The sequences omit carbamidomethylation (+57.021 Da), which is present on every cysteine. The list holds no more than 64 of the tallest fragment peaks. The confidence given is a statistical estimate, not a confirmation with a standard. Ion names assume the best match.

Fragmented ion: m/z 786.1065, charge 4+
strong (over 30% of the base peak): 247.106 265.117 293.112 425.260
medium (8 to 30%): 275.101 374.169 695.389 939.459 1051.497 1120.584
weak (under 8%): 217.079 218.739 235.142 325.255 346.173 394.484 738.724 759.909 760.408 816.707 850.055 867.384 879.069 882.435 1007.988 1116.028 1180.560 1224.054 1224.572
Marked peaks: 425.260: y3 +LHR, 1120.584: y9, 695.389: y11++ +IR, 759.909: y12++ +E, 939.459: y15++ +DED, 1007.988: y16++ +H, 1051.497: y17++ +S, 1116.028: y18++ +E, 1180.560: y19++ +E, 1224.054: y20++ +S, 850.055: y21+++ +T, 879.069: y22+++ +S, 293.112: b2 +EY, 275.101: b2-H2O, 374.169: b3-H2O, 265.117: a2, 217.079: internal SE, 760.408: y12++ M+1
Suggested sequence: EYVNSTSEESHDEDEIRPVQQQDLHR via the M+1 peak (prob. 90%)
Formula: C129H198N40O52
Cleavages seen: 13 of 25
Organism: Homo sapiens
Precursor neutral mass: 3140.397 Da (M+1 peak)

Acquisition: The sample analysed here came from Homo sapiens. Sample details: strain: HEK293; material: NOX4 co-immunoprecipitate from cell lysate; treatment: bait: anti-NOX4 antibody; mixed: NOX4 overexpressing versus control HEK293 cells; fraction: gel slice 04. Digest: trypsin. Note that fragmentation was by HCD.